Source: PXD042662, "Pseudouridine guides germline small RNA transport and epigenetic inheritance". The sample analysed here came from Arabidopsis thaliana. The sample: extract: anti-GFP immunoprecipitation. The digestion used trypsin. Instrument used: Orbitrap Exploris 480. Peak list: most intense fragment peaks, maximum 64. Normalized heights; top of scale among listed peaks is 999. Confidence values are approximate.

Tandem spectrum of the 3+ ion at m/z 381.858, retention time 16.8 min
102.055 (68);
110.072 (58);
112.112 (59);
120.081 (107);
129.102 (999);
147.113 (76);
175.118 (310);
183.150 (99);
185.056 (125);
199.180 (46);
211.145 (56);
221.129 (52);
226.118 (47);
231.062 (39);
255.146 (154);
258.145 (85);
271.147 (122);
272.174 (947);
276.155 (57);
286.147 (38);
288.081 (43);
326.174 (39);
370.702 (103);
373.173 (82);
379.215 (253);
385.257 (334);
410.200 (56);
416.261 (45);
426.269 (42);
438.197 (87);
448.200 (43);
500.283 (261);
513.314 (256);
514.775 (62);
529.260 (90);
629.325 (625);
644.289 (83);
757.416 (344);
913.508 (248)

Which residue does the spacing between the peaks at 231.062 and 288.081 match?
The spacing of 57.019 matches glycine (G), whose residue mass is 57.021.

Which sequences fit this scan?
DN(deam)GVKEDIPR, very strong

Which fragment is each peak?
175.118 y1 | 272.174 y2 | 385.257 y3 | 500.283 y4 | 629.325 y5 | 757.416 y6 | 379.215 y6^2 | 913.508 y8 | 514.775 y9^2 | 231.062 b2 | 288.081 b3 | 644.289 b6 | 255.146 y2-NH3 | 370.702 y6-NH3^2 | 183.150 internal IP-CO | 211.145 internal IP | 258.145 internal KE | 373.173 internal KED | 102.055 Imm-E